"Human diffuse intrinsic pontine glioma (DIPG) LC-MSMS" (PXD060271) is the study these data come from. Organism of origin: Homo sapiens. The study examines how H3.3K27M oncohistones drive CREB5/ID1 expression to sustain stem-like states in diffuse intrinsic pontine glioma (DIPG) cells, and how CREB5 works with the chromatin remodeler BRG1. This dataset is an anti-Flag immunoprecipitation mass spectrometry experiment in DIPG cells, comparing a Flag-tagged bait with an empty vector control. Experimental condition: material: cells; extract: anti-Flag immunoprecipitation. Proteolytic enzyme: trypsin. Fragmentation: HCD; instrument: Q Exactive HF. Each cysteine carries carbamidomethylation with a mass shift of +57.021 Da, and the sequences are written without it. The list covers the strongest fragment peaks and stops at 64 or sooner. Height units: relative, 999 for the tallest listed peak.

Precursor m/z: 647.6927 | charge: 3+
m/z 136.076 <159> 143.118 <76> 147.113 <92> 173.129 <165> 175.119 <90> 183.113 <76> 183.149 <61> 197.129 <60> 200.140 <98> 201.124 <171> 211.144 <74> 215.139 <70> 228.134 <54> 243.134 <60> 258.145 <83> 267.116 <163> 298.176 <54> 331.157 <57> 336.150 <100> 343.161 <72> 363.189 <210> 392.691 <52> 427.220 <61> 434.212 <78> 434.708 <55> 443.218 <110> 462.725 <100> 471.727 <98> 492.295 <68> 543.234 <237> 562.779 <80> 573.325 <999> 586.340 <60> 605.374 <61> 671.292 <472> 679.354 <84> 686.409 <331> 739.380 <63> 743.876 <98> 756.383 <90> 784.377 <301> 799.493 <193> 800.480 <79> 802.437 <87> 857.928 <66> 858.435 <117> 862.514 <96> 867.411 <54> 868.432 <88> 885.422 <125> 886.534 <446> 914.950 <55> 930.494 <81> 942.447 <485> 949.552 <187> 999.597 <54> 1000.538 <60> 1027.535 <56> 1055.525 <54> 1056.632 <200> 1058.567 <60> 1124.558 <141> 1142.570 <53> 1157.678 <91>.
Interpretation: CR(+14.02)PDQLTGLSLLPLSEK
Est. probability: 80%
Close rivals: CRPD(+14.02)QLTGLSLLPLSEK (prob. 5%)
From protein: Plectin (PLEC, Q15149)
Taxon: Homo sapiens
Ions assigned (best match):
147.113  y1
173.129  int. LS-CO
183.113  int. LS-H2O
183.149  int. LP-CO
197.129  int. LT-H2O
201.124  int. LS
211.144  int. LP
215.139  int. LT
258.145  y2-H2O
298.176  int. PLS
331.157  b2
336.150  b5++
363.189  y3
392.691  b6++
427.220  int. PLSE
434.212  b7-H2O++
434.708  b7-NH3++
443.218  b7++
462.725  b8-H2O++
471.727  b8++
543.234  b4
562.779  b10-H2O++
573.325  y5
671.292  b5
686.409  y6
756.383  a6
784.377  b6
799.493  y7
867.411  b7-H2O
885.422  b7
886.534  y8
942.447  b8
999.597  y9
1027.535  a9
1055.525  b9
1056.632  y10
1124.558  b10-H2O
1142.570  b10
1157.678  y11